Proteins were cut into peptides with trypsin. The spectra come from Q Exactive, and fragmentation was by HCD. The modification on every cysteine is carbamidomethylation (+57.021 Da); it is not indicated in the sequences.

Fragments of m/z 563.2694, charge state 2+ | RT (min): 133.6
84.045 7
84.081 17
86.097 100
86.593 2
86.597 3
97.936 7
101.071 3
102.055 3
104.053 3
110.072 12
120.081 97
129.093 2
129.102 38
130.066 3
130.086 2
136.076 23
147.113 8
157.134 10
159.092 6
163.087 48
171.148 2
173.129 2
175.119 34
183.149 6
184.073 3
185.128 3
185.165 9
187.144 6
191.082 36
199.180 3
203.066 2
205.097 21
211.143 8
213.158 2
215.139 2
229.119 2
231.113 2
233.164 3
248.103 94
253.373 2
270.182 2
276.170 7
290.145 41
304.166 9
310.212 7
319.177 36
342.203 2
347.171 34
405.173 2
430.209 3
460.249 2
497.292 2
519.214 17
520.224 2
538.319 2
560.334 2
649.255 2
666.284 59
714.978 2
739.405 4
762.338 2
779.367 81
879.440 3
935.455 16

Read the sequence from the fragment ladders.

A precursor at m/z 563.2694 with charge 2+ means a neutral mass of 1124.524 Da.

Beginning at water plus a proton (19.018), read the y ions from the C-terminus:
y1 175.119: +156.101 = R
y2 290.145: +115.026 = D
y3 405.173: +115.028 = D
y4 519.214: +114.041 = N
y5 666.284: +147.070 = F
y6 779.367: +113.083 = L/I
y? 935.455: +156.088 = possibly R, or G + V (order not shown)
Step from the final y ion to the whole peptide (MH+): 190.08 = F with the terminal +43.01

b-ion ladder, read starting at the N-terminus, from a single proton (1.007):
b1 191.082: +190.075 = F with the terminal +43.01
b2 248.103: +57.021 = G
b3 347.171: +99.068 = V

The sequence assigned to this spectrum is (+43.01)-FGVLFNDDR, and its computed mass is 1124.525 Da. Caveat: nothing in these steps tells L from I.

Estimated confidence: probable
What each peak is:
86.097,L/I immonium
120.081,F immonium
248.103,b2
779.367,y6
666.284,y5
163.087,a1
290.145,y2
319.177,a3
191.082,b1
175.119,y1
347.171,b3
519.214,y4
935.455,y8
185.165,int(VL-CO)
213.158,int(VL)
270.182,int(GVL)
649.255,y5-NH3
762.338,y6-NH3
405.173,y3